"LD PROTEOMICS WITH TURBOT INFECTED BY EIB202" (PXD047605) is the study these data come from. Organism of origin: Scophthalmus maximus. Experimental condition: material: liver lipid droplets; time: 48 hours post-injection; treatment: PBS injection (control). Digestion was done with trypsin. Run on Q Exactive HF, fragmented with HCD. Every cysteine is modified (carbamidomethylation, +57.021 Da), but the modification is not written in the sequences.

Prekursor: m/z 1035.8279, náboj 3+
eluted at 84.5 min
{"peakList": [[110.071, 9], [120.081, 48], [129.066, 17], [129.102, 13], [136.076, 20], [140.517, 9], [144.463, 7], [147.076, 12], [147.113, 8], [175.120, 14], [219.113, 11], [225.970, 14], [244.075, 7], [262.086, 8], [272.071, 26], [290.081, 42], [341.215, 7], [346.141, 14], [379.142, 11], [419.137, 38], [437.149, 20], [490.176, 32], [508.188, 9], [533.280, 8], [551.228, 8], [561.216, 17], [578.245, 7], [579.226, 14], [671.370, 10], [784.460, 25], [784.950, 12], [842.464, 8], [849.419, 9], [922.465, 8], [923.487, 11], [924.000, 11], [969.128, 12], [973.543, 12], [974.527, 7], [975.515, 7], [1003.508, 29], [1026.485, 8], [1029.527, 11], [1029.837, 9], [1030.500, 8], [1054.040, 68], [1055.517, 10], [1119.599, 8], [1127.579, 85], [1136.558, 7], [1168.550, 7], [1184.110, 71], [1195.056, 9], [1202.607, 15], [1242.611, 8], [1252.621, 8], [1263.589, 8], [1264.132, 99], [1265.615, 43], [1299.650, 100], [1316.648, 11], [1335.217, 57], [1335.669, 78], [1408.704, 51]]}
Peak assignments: 175.120 y1, 533.280 y4, 973.543 y8, 671.370 y11++, 784.460 y13++, 923.487 y15++, 1003.508 y16++, 1054.040 y17++, 1127.579 y18++, 1184.110 y19++, 1264.132 y20++, 1299.650 y21++, 1408.704 y23++, 290.081 b2, 437.149 b3, 508.188 b4, 579.226 b5, 272.071 b2-H2O, 419.137 b3-H2O, 490.176 b4-H2O, 561.216 b5-H2O, 262.086 a2, 551.228 a5, 1029.837 p-H2O+++, 219.113 internal FA, 379.142 internal CFA, 120.081 imm. F, 136.076 imm. Y
Candidates:
  ECFAACLFTCYDLLRPDVVLETAWR [99%]
PTMs: only the fixed ones
Formula: C139H209N35O40S3
Precursor error: +1.9 ppm
Backbone bonds with an ion: 14 of 24
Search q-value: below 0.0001
Order not shown by the fragments: E1-C2, Y11-D12, R15-D17, V18-E21, T22-W24